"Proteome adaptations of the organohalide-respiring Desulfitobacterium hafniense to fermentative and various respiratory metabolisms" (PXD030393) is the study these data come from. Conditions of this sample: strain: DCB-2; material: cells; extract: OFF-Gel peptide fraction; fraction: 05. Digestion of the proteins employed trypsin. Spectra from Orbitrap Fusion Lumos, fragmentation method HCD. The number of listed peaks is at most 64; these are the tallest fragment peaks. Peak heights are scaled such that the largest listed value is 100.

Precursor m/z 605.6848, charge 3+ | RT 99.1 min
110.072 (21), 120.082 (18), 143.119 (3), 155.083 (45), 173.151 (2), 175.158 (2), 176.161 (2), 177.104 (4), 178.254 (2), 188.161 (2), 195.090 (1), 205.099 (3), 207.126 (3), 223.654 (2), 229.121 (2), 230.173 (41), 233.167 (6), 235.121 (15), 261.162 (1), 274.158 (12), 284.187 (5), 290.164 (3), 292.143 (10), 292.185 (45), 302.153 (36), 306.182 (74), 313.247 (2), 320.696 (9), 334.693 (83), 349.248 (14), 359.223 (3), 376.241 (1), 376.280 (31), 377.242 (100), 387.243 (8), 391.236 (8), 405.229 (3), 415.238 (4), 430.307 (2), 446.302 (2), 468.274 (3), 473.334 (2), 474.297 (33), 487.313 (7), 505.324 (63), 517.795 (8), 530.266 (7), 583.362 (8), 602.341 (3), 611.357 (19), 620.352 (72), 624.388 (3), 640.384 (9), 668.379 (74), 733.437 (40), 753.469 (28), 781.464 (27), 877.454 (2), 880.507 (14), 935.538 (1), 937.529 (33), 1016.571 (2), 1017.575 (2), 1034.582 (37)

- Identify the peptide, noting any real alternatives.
  - [TMT6plex]-FPHGIPGFLDEK[TMT6plex] [99%]

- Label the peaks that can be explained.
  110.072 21 Imm-H
120.082 18 Imm-F
143.119 3 n/a
155.083 45 PG internal
173.151 2 n/a
175.158 2 n/a
176.161 2 n/a
177.104 4 GF-CO internal
178.254 2 n/a
188.161 2 n/a
195.090 1 HG internal
205.099 3 GF internal
207.126 3 PH-CO internal
223.654 2 n/a
229.121 2 LD internal
230.173 41 tag ion
233.167 6 FL-CO internal
235.121 15 PH internal
261.162 1 FL internal
274.158 12 n/a
284.187 5 n/a
290.164 3 n/a
292.143 10 PHG internal
292.185 45 n/a
302.153 36 PGF internal
306.182 74 b3++
313.247 2 n/a
320.696 9 n/a
334.693 83 b4++
349.248 14 a1
359.223 3 n/a
376.241 1 n/a
376.280 31 y1
377.242 100 b1
387.243 8 n/a
391.236 8 b5++
405.229 3 PHGI internal
415.238 4 IPGF internal
430.307 2 n/a
446.302 2 a2
468.274 3 b7++
473.334 2 n/a
474.297 33 b2
487.313 7 y2-H2O
505.324 63 y2
517.795 8 y7++
530.266 7 PGFLD internal
583.362 8 a3
602.341 3 y3-H2O
611.357 19 b3
620.352 72 y3
624.388 3 n/a
640.384 9 a4
668.379 74 b4
733.437 40 y4
753.469 28 a5
781.464 27 b5
877.454 2 n/a
880.507 14 y5
935.538 1 b7
937.529 33 y6
1016.571 2 y7-H2O
1017.575 2 y7-H2O 13C
1034.582 37 y7

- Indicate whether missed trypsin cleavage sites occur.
  The peptide contains none.

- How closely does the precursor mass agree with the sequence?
  The calculated m/z comes out at 605.6784, for an error of +10.6 ppm.